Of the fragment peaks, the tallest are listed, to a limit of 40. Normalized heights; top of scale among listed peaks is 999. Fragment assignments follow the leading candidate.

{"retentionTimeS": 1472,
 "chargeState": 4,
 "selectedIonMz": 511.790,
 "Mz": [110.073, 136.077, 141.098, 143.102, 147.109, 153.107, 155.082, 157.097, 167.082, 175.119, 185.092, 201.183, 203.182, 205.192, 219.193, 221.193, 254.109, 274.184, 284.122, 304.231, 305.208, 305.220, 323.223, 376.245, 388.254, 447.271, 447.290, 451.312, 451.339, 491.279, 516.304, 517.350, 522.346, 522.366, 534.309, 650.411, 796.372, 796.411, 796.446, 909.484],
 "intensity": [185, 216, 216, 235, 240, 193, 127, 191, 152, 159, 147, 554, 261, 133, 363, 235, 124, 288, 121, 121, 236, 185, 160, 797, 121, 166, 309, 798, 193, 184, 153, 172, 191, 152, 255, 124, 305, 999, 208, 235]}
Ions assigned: 451.31 is y1, 522.35 is y2, 650.41 is y4, 376.25 is b1, 447.29 is b2, 534.31 is b3, 796.41 is b5, 909.48 is b6, 516.30 is b3-H2O, 305.21 is tag ion
Candidate peptides: {"(itraq8)-AASFN(deam)IIPSSTGAAK(itraq8)": "98%"}
Mods: an iTRAQ 8-plex tag on the N-terminus, deamidation on N5 and an iTRAQ 8-plex tag on K15 | Explained intensity: 40% | Bond coverage: 8 of 14 | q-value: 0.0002 | Observed mass: 2043.131 Da | Residues whose order the peaks leave open: F4-N5, I7-T11, G12-A13

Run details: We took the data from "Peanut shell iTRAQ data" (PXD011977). The sample is from Arachis hypogaea. iTRAQ-labelled peptides pooled, fractionated by high-pH (pH 9.8) reversed-phase HPLC on a Prominence system, fractions analysed on a TripleTOF 5600. Peptides were generated by digestion with trypsin. Instrument used: TripleTOF 5600.